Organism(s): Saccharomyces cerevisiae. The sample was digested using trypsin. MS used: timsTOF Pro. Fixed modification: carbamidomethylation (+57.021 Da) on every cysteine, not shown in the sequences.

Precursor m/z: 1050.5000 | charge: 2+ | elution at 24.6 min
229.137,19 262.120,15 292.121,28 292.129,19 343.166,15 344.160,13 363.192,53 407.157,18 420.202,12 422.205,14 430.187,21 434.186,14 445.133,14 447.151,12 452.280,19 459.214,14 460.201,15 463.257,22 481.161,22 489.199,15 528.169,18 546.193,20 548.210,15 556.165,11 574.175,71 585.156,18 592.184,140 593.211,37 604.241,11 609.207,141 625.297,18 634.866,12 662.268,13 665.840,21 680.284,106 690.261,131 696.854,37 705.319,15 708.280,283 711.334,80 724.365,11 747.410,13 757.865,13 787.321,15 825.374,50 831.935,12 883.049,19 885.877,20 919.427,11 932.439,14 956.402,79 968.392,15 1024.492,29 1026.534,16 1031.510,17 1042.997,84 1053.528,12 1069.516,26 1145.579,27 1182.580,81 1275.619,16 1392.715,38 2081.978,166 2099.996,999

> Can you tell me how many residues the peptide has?
18 amino acid residues.

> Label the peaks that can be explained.
363.192: y3; 711.334: y6; 825.374: y7; 956.402: y8; 1069.516: y9; 1182.580: y10; 1392.715: y12; 696.854: y12 2+; 292.129: b2; 407.157: b3; 609.207: b5; 708.280: b6; 1031.510: b9; 1275.619: b11; 459.214: y4-H2O; 460.201: y4-NH3; 592.184: b5-NH3; 690.261: b6-H2O; 787.321: b7-H2O; 680.284: a6; 2099.996: precursor

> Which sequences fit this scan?
QYDSDVPLLLMNSFNTDK
Confidence: very strong

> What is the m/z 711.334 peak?
It is y6 at m/z 711.334: the last 6 residues (SFNTDK), charge 1+.

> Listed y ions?
y3, y6, y7, y8, y9, y10 and y12.

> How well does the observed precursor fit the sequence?
We calculate m/z 1050.5013, so the error is -1.3 ppm.